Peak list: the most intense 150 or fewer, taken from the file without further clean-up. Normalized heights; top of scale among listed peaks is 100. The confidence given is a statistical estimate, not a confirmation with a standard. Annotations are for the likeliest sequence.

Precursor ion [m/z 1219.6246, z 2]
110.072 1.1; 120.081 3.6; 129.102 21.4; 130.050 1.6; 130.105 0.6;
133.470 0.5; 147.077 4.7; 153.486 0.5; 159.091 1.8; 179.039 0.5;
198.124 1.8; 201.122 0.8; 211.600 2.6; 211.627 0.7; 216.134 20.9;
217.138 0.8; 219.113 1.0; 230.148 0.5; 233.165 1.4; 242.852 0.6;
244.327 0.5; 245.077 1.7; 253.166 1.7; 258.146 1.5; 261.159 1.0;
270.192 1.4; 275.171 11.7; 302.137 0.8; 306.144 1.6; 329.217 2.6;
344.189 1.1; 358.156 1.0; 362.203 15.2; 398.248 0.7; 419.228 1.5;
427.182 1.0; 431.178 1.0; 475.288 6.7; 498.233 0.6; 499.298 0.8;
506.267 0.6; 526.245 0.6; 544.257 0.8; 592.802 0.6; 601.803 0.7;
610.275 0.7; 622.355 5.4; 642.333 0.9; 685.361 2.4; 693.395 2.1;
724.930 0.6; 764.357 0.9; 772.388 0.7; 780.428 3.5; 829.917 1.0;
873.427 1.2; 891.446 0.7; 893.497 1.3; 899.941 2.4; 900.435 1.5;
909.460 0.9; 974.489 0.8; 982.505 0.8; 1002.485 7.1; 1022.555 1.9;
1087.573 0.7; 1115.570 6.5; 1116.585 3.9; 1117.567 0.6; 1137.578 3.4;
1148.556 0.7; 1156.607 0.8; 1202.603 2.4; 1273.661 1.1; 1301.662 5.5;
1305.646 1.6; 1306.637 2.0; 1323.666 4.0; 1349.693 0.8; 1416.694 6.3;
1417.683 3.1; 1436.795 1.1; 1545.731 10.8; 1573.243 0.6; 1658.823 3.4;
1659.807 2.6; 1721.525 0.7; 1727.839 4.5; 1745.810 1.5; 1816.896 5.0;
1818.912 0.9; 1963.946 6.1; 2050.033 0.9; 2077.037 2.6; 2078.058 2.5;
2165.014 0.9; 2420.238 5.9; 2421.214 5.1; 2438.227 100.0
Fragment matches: 120.081 -> Imm-F | 130.050 -> y1-NH3 | 147.077 -> y1 | 198.124 -> internal SK-H2O | 201.122 -> internal IS | 216.134 -> internal SK | 217.138 -> internal SK 13C | 219.113 -> internal AF | 233.165 -> internal FI-CO | 245.077 -> internal DE | 253.166 -> b2-NH3 | 258.146 -> y2-NH3 | 261.159 -> internal FI | 270.192 -> b2 | 275.171 -> y2 | 302.137 -> internal SVD | 306.144 -> internal SAF | 329.217 -> internal ISK | 344.189 -> y3-H2O | 362.203 -> y3 | 398.248 -> b3 | 419.228 -> internal LSAF | 431.178 -> internal SVDE | 475.288 -> y4 | 499.298 -> b4 | 592.802 -> b11-H2O++ | 601.803 -> b11++ | 622.355 -> y5 | 642.333 -> b12-H2O++ | 685.361 -> b6 | 693.395 -> y6 | 772.388 -> b7 | 780.428 -> y7 | 829.917 -> b15++ | 893.497 -> y8 | 899.941 -> b17-H2O++ | 900.435 -> b17-H2O++ 13C | 974.489 -> a9 | 1002.485 -> b9 | 1022.555 -> y9 | 1087.573 -> a10 | 1115.570 -> b10 | 1137.578 -> y10 | 1202.603 -> b11 | 1301.662 -> b12 | 1306.637 -> y12-NH3 | 1323.666 -> y12 | 1416.694 -> b13 | 1545.731 -> b14 | 1658.823 -> b15 | 1727.839 -> b16-H2O | 1816.896 -> b17 | 1963.946 -> b18 | 2077.037 -> b19 | 2438.227 -> precursor
Candidates, best first:
1. IRQTGESTEISVDELSAFISKQ, probability 99%
Calculated monoisotopic mass: 2437.2336 Da
Mass error: +0.4 ppm
Share of listed intensity explained: 79%
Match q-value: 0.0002
Protein: Proline--tRNA ligase (proS, O31755)
Location: 543-564
Precursor neutral mass: 2437.235 Da

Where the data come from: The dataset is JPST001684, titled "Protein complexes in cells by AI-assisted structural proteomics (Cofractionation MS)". The sample comes from Bacillus subtilis subsp. subtilis str. 168. Sample details: strain: 168. Protein cleavage by trypsin. Instrument of acquisition: Q Exactive.